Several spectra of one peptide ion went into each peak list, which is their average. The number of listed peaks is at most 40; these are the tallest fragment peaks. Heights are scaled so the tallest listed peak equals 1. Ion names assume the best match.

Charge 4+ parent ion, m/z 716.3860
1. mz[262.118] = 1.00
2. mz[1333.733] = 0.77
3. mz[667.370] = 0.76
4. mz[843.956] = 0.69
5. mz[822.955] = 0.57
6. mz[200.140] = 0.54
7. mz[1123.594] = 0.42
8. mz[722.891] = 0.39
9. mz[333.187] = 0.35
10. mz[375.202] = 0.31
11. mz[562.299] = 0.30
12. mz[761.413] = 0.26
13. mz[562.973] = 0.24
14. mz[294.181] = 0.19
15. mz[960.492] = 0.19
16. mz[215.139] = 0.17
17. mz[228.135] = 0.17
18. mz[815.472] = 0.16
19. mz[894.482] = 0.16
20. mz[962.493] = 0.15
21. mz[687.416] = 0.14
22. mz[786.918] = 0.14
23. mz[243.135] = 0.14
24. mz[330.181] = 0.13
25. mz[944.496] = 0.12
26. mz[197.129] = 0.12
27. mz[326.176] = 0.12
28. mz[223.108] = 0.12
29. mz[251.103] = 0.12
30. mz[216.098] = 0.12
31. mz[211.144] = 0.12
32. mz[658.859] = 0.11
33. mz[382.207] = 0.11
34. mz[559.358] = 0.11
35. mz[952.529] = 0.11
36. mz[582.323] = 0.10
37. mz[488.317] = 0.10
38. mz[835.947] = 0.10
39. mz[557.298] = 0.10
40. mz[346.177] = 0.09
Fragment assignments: 1333.733 [y12], 667.370 [y12^2], 843.956 [y15^2], 1123.594 [y10], 722.891 [y13-17^2], 375.202 [y10^3], 562.299 [y10^2], 562.973 [y15^3], 215.139 [LT internal], 815.472 [y7], 894.482 [y16^2], 962.493 [b10], 687.416 [y6], 786.918 [y14-17^2], 944.496 [b10-18], 197.129 [LT-18 internal], 223.108 [a2], 251.103 [b2], 216.098 [SQ internal], 211.144 [PL internal], 658.859 [y12-17^2], 382.207 [PLGN internal], 559.358 [y5], 952.529 [y8], 488.317 [y4], 346.177 [b3-18]
Sequences that fit:
1) YSISQLAAAGLTPQQPLGNHQQASLLR [0.90]
Modified residues: none
Molecular formula: C125H204N38O39
Calculated mass: 2861.5148 Da
Explained intensity: 61%
Bond coverage: 11 of 26
From protein: Membrane-bound lytic murein transglycosylase B (mltB, P41052)
Order taken from the database: Y1-S2, I3-G10, P13-Q15, P16-L17, G18-N19, S24-R27

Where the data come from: The sample was obtained from Escherichia coli. MS2 fragmentation method: HCD.